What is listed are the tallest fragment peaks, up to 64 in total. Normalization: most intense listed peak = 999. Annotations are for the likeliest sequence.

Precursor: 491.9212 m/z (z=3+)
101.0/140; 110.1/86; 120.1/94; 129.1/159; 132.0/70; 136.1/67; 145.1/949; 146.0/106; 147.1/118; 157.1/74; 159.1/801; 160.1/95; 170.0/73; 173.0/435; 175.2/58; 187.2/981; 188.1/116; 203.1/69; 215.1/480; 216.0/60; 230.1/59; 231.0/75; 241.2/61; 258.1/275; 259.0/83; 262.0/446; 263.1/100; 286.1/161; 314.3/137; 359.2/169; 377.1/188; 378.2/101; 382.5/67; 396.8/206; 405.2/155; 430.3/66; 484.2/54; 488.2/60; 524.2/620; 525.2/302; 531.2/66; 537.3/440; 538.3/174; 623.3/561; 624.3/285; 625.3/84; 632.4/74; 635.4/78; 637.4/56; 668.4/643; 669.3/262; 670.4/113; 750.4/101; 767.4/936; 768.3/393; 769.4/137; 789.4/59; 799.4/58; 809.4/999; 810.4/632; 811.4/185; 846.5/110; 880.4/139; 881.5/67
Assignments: [(147.1, "y1 +K"), (382.5, "y10(3+)"), (767.4, "b7"), (484.2, "b9(2+) +SL"), (129.1, "y1-H2O"), (101.0, "a1"), (524.2, "b5 or y9(2+)"), (768.3, "b7 isotope")]
Sequence: KSNPPRSSLEAC(+57.02)K - 45% or something unlisted - 55%

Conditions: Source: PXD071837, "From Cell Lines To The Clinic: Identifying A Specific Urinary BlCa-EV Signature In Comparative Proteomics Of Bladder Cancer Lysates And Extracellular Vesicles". The sample analysed here came from Homo sapiens. Peptides were produced with trypsin as the protease. For these measurements the instrument was Orbitrap Eclipse and fragmentation was done by HCD. Fragment tolerance: 0.5 m/z.